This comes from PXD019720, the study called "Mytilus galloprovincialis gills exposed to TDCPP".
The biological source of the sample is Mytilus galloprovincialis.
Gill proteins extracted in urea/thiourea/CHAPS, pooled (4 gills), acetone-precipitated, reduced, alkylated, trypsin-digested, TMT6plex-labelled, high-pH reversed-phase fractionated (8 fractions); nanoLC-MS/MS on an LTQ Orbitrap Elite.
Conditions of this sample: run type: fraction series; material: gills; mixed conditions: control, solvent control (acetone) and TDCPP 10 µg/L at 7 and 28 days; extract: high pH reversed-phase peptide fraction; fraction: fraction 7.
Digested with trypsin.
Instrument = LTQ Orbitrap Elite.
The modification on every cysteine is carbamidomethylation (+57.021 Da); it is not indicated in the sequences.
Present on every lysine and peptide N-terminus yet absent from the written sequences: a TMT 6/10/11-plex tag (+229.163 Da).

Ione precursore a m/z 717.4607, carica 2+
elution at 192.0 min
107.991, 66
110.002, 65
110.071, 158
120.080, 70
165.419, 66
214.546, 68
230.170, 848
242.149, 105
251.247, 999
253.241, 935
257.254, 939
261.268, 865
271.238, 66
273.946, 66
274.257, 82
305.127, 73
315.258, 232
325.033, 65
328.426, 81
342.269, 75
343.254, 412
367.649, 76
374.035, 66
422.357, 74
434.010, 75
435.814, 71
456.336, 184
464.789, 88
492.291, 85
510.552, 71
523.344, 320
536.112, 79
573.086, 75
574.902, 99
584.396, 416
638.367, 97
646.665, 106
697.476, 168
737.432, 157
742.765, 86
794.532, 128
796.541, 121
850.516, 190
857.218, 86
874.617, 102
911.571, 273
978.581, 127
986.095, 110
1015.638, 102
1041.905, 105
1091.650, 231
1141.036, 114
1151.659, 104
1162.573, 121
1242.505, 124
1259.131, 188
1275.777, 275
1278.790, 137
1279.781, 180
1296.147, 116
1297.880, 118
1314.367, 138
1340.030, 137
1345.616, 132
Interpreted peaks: imm F at 120.080 | intact tag at 230.170 | a1 at 315.258 | b1 at 343.254 | b2 at 456.336 | y2 at 523.344 | b3 at 584.396 | y3 at 638.367 | b4 at 697.476 | y4 at 737.432 | b5 at 796.541 | y5 at 850.516 | b6 at 911.571 | y6 at 978.581 | y7 at 1091.650
Putative peptide: ILQLVDKF
Confidence: 0.99
Chemical formula: C63[13C]8H118N12[15N]2O16 | Monoisotopic mass: 1432.9059 Da | Precursor error: +0.6 ppm | Cleavages seen: 6 of 7 | Measured neutral mass: 1432.907 Da